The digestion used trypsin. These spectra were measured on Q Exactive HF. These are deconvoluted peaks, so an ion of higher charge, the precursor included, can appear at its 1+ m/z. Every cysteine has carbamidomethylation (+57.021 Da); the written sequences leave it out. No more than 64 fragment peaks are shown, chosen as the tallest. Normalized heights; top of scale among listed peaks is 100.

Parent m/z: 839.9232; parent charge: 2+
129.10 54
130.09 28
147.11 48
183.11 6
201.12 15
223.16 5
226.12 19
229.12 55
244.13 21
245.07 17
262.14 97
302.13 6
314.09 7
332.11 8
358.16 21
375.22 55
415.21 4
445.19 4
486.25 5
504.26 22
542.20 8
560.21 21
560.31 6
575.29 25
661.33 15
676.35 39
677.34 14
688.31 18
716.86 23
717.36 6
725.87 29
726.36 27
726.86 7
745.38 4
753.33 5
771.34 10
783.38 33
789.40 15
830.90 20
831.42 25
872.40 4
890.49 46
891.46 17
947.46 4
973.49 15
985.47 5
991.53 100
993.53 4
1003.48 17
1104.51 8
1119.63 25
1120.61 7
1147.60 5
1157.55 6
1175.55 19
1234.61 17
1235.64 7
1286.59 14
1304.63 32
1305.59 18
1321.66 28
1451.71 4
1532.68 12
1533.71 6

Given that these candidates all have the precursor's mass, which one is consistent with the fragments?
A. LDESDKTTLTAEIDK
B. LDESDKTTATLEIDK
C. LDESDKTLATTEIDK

A

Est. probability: 99%
Annotated peaks:
- y1-H2O, 129.10
- y1-NH3, 130.09
- y1, 147.11
- a2, 201.12
- b2, 229.12
- y2-H2O, 244.13
- y2, 262.14
- int(TAE), 302.13
- int(DES), 332.11
- b3, 358.16
- y3, 375.22
- b4, 445.19
- y4-H2O, 486.25
- y4, 504.26
- b5, 560.21
- y10^2, 560.31
- y5, 575.29
- y12^2, 661.33
- y6, 676.35
- b6, 688.31
- y13-H2O^2, 716.86
- y13-NH3^2, 717.36
- y13^2, 725.87
- y14^2, 783.38
- p-H2O^2, 830.90
- p-NH3^2, 831.42
- b8-H2O, 872.40
- y8, 890.49
- b9-H2O, 985.47
- y9, 991.53
- b9, 1003.48
- y10, 1119.63
- b11-H2O, 1157.55
- b12-H2O, 1286.59
- b12, 1304.63
- y12, 1321.66